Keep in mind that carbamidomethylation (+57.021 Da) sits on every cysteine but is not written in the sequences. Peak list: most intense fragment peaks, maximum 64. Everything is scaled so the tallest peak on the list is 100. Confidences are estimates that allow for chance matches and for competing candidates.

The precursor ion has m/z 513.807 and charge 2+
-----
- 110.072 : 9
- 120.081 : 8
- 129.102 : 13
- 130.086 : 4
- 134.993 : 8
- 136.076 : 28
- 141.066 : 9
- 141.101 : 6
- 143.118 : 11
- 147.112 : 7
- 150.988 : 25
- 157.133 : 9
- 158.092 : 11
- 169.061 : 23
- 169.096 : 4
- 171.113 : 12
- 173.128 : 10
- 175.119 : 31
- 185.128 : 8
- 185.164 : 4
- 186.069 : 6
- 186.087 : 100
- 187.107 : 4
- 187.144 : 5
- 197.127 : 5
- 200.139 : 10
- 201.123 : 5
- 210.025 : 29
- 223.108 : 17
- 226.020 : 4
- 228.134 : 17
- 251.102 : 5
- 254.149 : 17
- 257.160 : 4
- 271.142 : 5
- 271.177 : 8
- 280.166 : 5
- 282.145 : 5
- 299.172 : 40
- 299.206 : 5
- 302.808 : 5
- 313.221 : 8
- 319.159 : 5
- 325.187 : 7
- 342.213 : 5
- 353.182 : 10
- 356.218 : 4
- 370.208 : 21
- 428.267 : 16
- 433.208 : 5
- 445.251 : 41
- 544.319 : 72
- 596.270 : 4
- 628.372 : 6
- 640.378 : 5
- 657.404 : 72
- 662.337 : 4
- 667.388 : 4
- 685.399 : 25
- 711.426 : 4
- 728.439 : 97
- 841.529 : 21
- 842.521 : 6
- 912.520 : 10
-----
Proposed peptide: ANIAIVGNVR (99%)
Mods: none
Calculated monoisotopic mass: 1025.5982 Da
Backbone bonds with an ion: 6 of 9
Measured neutral mass: 1025.599 Da
Cleavage: one end was not made by the enzyme
Stretches of unproven order: A1-N2, G7-V9
Annotation:
-----
- 110.072 : 9 unassigned
- 120.081 : 8 unassigned
- 129.102 : 13 unassigned
- 130.086 : 4 unassigned
- 134.993 : 8 unassigned
- 136.076 : 28 unassigned
- 141.066 : 9 unassigned
- 141.101 : 6 unassigned
- 143.118 : 11 unassigned
- 147.112 : 7 unassigned
- 150.988 : 25 unassigned
- 157.133 : 9 internal IA-28
- 158.092 : 11 a2
- 169.061 : 23 b2-17
- 169.096 : 4 unassigned
- 171.113 : 12 unassigned
- 173.128 : 10 unassigned
- 175.119 : 31 y1
- 185.128 : 8 internal IA
- 185.164 : 4 unassigned
- 186.069 : 6 unassigned
- 186.087 : 100 b2
- 187.107 : 4 unassigned
- 187.144 : 5 unassigned
- 197.127 : 5 unassigned
- 200.139 : 10 internal NI-28
- 201.123 : 5 unassigned
- 210.025 : 29 unassigned
- 223.108 : 17 unassigned
- 226.020 : 4 unassigned
- 228.134 : 17 internal NI
- 251.102 : 5 unassigned
- 254.149 : 17 unassigned
- 257.160 : 4 y2-17
- 271.142 : 5 internal VGN
- 271.177 : 8 a3
- 280.166 : 5 unassigned
- 282.145 : 5 b3-17
- 299.172 : 40 b3
- 299.206 : 5 unassigned
- 302.808 : 5 unassigned
- 313.221 : 8 unassigned
- 319.159 : 5 unassigned
- 325.187 : 7 unassigned
- 342.213 : 5 a4
- 353.182 : 10 b4-17
- 356.218 : 4 unassigned
- 370.208 : 21 b4
- 428.267 : 16 unassigned
- 433.208 : 5 unassigned
- 445.251 : 41 y4
- 544.319 : 72 y5
- 596.270 : 4 unassigned
- 628.372 : 6 unassigned
- 640.378 : 5 y6-17
- 657.404 : 72 y6
- 662.337 : 4 unassigned
- 667.388 : 4 unassigned
- 685.399 : 25 unassigned
- 711.426 : 4 unassigned
- 728.439 : 97 y7
- 841.529 : 21 y8
- 842.521 : 6 unassigned
- 912.520 : 10 unassigned
-----

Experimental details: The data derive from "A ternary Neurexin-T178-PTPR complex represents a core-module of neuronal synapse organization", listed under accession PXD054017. Species in the dataset: Mus musculus and Rattus norvegicus. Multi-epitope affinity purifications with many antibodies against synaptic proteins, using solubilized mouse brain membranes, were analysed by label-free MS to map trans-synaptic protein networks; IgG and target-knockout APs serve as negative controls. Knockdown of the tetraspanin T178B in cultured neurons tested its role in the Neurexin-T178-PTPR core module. Protease for the digest: trypsin.